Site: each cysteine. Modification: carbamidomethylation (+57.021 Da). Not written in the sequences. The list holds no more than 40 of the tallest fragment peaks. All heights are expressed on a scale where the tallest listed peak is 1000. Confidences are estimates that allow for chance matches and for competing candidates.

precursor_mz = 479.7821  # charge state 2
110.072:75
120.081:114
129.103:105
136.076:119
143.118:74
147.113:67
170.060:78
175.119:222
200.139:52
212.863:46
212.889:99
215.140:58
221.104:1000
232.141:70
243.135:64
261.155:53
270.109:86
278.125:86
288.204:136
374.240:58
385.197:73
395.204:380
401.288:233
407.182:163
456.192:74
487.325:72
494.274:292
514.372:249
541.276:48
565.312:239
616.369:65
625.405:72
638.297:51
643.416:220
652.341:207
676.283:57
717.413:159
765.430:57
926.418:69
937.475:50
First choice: AGLTELLNK, probability 90%
Modifications: none
Molecular formula: C42H75N11O14
Intensity explained: 11%
Bond coverage: 6 of 8
Organism: Danio rerio
Neutral mass: 957.550 Da
Residues the ladder does not order: A1-L3
Fragment annotation: y1-H2O+ at 129.103; y1+ at 147.113; y2+ at 261.155; y3+ at 374.240; y4+ at 487.325; y5+ at 616.369; y6+ at 717.413

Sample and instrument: The sample was sourced from Danio rerio. The sample: material: gastrointestinal tract. Protein digestion was performed with trypsin. Tandem mass spectra were obtained on Q Exactive HF by means of HCD fragmentation.